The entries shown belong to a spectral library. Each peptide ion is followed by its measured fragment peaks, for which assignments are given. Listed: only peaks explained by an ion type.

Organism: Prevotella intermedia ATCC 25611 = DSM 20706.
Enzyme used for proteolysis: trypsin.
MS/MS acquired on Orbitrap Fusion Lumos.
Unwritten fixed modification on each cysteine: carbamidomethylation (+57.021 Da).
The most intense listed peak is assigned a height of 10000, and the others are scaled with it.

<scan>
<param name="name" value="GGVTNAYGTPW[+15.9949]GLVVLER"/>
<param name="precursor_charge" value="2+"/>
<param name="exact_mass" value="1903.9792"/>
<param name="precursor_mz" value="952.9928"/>
<mzs>136.076 175.119 214.118 216.098 287.135 297.156 304.162 315.167 412.183 417.246 483.220 500.247 516.314 615.383 646.286 785.488 969.551 987.561 1066.604 1084.615 1185.663 1224.673 1225.674 1242.683 1243.687 1387.735 1388.737 1405.745 1406.749 1476.783 1477.786 1590.824 1591.828</mzs>
<intensities>668 1514 833 1245 1537 777 713 1261 1431 1361 2212 1595 1261 781 658 1327 2534 561 1943 10000 1483 1470 1547 6357 6729 954 1157 4153 4941 1393 1677 614 922</intensities>
<ann>"immonium Y" "y1" "b3" "int TN" "y2-NH3" "b4-H2O" "y2" "b4" "b5-NH3" "y3" "b6-NH3" "b6" "y4" "y5" "b7-NH3" "y7" "y8-H2O" "y8" "y9-H2O" "y9" "y10" "y11-H2O" "y11-H2O isotope" "y11" "y11 isotope" "y12-H2O" "y12-H2O isotope" "y12" "y12 isotope" "y13" "y13 isotope" "y14" "y14 isotope"</ann>
</scan>
Chance of being right: 90%

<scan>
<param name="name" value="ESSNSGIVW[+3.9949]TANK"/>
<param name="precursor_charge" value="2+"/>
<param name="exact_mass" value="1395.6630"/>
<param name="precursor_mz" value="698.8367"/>
<mzs>129.102 130.086 147.112 189.086 199.071 202.081 217.081 258.144 261.155 286.103 332.192 400.145 433.240 487.177 544.199 606.287 623.314 722.382 835.468 892.488 979.519 1093.564 1180.594</mzs>
<intensities>2322 747 1833 1366 1852 2197 1206 853 2676 844 2864 1315 4263 1846 766 2192 6001 10000 2124 5518 4380 1533 1703</intensities>
<ann>"y1-H2O" "y1-NH3" "y1" "a2" "b2-H2O" "int SN" "b2" "int SGI" "y2" "b3-H2O" "y3" "b4-H2O" "y4" "b5-H2O" "b6-H2O" "y5-NH3" "y5" "y6" "y7" "y8" "y9" "y10" "y11"</ann>
</scan>
Chance of being right: 90%

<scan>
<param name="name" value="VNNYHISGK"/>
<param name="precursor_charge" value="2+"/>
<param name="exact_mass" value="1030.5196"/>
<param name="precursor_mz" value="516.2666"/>
<mzs>84.080 86.096 110.071 129.102 130.086 136.075 147.113 186.123 214.119 274.139 291.166 404.251 466.729 541.307 704.368 818.415 932.458 933.461</mzs>
<intensities>3936 1628 1056 10000 2561 722 5527 707 797 682 1372 677 886 1287 817 933 1030 1132</intensities>
<ann>"immonium K-NH3" "immonium L/I" "immonium H" "y1-H2O" "y1-NH3" "immonium Y" "y1" "a2" "b2" "y3-NH3" "y3" "y4" "y8++" "y5" "y6" "y7" "y8" "y8 isotope"</ann>
</scan>
Chance of being right: 99%